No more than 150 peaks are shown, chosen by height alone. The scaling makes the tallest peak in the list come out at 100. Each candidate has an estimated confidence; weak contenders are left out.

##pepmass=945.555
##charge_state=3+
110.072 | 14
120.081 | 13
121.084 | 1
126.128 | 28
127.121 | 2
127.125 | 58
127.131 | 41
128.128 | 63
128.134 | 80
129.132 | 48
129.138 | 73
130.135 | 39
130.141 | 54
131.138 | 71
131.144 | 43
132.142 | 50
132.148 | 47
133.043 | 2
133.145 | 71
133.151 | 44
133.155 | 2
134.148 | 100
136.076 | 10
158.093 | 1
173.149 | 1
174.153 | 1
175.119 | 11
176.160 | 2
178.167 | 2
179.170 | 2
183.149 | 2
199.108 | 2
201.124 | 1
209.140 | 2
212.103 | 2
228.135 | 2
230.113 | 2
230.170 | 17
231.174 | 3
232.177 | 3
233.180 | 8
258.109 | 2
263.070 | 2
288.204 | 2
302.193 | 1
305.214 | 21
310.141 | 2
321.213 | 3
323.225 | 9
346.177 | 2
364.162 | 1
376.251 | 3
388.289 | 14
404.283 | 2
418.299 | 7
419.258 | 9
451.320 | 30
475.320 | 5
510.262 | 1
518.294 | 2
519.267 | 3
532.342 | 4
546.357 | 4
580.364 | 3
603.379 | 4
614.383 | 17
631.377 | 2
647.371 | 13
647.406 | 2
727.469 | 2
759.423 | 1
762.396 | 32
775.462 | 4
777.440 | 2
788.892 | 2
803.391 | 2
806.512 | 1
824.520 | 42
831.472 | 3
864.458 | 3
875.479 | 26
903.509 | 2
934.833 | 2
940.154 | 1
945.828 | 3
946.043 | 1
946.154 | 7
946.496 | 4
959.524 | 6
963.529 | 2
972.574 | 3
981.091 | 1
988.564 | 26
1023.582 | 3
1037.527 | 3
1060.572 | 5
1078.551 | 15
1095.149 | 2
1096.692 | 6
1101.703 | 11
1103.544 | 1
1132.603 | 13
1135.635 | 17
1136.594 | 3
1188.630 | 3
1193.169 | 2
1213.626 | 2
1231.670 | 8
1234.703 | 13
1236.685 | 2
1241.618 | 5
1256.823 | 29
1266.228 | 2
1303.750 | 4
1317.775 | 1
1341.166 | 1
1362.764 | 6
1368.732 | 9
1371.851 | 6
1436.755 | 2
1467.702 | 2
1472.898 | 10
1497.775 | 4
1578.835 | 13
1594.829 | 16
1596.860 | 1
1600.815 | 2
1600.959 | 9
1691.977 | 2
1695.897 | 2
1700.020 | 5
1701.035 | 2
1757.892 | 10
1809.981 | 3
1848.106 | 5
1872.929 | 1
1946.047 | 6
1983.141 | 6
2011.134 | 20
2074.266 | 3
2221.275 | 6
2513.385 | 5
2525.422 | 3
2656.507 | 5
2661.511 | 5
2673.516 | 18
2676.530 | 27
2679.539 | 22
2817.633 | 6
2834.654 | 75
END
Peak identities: 120.081 = Imm-F, 121.084 = Imm-F 13C, 126.128 = tag reporter, 127.121 = tag reporter, 127.125 = tag reporter, 127.131 = tag reporter, 128.128 = tag reporter, 128.134 = tag reporter, 129.132 = tag reporter, 129.138 = tag reporter, 130.135 = tag reporter, 130.141 = tag reporter, 131.138 = tag reporter, 131.144 = tag reporter, 132.142 = tag reporter, 132.148 = tag reporter, 133.145 = tag reporter, 133.151 = tag reporter, 133.155 = tag reporter, 134.148 = tag reporter, 136.076 = Imm-Y, 212.103 = int. QT-H2O, 228.135 = int. VQ, 230.113 = int. QT, 305.214 = tag ion, 419.258 = b(1), 451.320 = y(1), 532.342 = b(2), 614.383 = y(2), 647.371 = b(3), 727.469 = y(3), 762.396 = b(4), 777.440 = int. QTDK[TMTpro], 806.512 = y(4)-H2O, 824.520 = y(4), 875.479 = b(5), 988.564 = b(6), 1135.635 = b(7), 1234.703 = b(8), 1256.823 = y(5), 1362.764 = b(9), 1371.851 = y(6), 1472.898 = y(7), 1578.835 = b(11), 1600.959 = y(8), 1700.020 = y(9), 1701.035 = y(9) 13C, 1983.141 = a(12), 2011.134 = b(12), 2221.275 = b(14), 2834.654 = precursor
Ranked matches:
* [TMTpro]-NLN[Deamidated]DLLFVQTDK[TMTpro]PIYK[TMTpro], 0.99
Mods: a TMTpro tag on the N-terminus, deamidation on N3, a TMTpro tag on K12 and a TMTpro tag on K16 | Theoretical neutral mass: 2833.6411 Da | Explained intensity: 76% | Bonds covered: 15 of 15 | From protein: Alpha-2-macroglobulin-like (LOC103048341, A0A9F5JA39) | Organism: Python bivittatus | Residues whose order the peaks leave open: none

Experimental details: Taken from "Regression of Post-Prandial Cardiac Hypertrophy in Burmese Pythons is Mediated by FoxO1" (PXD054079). organism=Python bivittatus. Protein cleavage by trypsin. The mass spectrometer was Q Exactive HF-X. Multiply charged fragments may be listed at their singly charged m/z, since the data were charge-deconvoluted.